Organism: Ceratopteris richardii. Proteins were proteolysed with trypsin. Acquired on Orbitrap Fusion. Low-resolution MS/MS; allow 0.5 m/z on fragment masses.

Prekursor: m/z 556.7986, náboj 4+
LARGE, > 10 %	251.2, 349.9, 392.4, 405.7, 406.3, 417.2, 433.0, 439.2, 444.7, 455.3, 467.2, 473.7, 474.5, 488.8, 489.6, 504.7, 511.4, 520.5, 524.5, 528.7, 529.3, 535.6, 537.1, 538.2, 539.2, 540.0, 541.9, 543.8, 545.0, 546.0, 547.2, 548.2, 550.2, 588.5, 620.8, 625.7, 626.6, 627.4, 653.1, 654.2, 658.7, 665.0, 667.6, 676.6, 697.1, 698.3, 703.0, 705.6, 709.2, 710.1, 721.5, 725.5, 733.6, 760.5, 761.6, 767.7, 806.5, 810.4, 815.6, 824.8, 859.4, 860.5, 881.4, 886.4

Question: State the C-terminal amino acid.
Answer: R, arginine.

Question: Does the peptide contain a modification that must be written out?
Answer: None.

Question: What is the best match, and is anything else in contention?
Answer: IHVNINDSGVHQLVSHWLR
Confidence: confident

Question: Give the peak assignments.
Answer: y9^2+ at 588.5, y12^2+ at 710.1, y12^3+ at 473.7, y13^2+ at 767.7, y14^2+ at 824.8, y15^2+ at 881.4, y16^3+ at 625.7, y17^3+ at 658.7, b2 at 251.2, b7 at 806.5

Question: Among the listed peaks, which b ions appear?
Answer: b2 and b7.

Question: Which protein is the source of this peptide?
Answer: Lipoxygenase (KP509_04G085100, A0A8T2UYV8), residues 589 to 607.

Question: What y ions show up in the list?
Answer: y9, y12, y13, y14, y15, y16 and y17.

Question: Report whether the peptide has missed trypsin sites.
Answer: Zero.